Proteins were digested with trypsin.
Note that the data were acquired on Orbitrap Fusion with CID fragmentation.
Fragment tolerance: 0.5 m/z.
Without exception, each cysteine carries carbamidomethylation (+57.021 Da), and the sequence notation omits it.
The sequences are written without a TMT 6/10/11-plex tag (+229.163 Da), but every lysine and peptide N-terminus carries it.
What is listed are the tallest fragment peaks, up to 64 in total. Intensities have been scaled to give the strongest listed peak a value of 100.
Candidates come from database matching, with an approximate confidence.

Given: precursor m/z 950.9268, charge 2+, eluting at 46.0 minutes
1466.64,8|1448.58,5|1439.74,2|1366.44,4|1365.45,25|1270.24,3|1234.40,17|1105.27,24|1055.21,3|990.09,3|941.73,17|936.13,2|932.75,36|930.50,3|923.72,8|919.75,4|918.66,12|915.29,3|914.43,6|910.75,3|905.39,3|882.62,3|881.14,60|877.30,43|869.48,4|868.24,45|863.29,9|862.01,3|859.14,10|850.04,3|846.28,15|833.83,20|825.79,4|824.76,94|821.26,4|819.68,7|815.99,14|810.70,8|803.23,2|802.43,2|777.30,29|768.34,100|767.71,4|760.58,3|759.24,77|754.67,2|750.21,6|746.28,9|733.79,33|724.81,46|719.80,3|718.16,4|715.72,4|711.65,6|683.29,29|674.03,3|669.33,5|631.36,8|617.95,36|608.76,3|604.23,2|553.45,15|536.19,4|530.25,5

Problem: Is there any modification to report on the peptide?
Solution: Modifications to report: none.

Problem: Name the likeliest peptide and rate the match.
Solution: YHTSQSGDEMTSLSE [99%]

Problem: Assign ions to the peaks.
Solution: 530.25: b2, 536.19: y5, 553.45: b8++, 617.95: b9++, 631.36: b3, 683.29: b10++, 718.16: b4, 733.79: b11++, 754.67: y14++, 777.30: b12++, 833.83: b13++, 846.28: b5, 877.30: b14++, 905.39: a6, 941.73: parent-H2O++, 1055.21: y10, 1105.27: b8, 1234.40: b9, 1365.45: b10, 1366.44: b10 isotope, 1448.58: b11-H2O, 1466.64: b11

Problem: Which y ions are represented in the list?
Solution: y5, y10 and y14.

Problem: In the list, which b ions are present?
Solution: b2, b3, b4, b5, b8, b9, b10, b11, b12, b13 and b14.

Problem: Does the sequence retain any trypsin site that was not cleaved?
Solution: None were missed.